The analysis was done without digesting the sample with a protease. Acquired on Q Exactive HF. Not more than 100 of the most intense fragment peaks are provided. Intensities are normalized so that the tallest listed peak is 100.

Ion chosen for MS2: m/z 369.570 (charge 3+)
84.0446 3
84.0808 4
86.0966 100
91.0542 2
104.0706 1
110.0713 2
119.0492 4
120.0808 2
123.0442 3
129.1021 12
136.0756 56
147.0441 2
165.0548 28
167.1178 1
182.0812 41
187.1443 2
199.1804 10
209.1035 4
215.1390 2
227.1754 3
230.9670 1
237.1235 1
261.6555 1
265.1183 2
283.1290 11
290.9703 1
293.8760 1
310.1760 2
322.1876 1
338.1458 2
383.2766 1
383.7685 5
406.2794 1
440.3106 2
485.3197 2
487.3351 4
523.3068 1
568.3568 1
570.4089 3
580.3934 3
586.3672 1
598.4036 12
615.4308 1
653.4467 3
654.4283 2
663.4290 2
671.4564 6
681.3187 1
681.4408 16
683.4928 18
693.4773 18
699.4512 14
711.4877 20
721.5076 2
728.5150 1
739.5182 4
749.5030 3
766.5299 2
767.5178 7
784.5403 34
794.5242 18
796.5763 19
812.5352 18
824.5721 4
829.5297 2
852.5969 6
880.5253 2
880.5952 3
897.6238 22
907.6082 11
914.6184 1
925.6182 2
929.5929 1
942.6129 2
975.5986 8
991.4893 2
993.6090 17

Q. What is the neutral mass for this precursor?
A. (m/z − 1.00728) × 3 = 1105.688 Da.

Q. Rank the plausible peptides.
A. IIRSKIITY - firm

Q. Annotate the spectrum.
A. immonium K-NH3 84.0808; immonium L/I 86.0966; immonium Y 136.0756; y1 182.0812; internal-IT-CO 187.1443; a2 199.1804; internal-IT 215.1390; b2 227.1754; y2-H2O 265.1183; y2 283.1290; b3 383.2766; internal-IRSK 485.3197; a5 570.4089; b5-H2O 580.3934; b5 598.4036; a6 683.4928; b6-H2O 693.4773; b6 711.4877; a7 796.5763; b7 824.5721; y7 880.5253; a8 897.6238; b8-H2O 907.6082; b8 925.6182; y8-H2O 975.5986; y8 993.6090

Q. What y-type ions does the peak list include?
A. y1, y2, y7 and y8.

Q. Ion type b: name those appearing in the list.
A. b2, b3, b5, b6, b7 and b8.

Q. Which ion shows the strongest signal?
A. The peak at m/z 86.0966 is assigned to immonium L/I, which represents the immonium ion of leucine or isoleucine.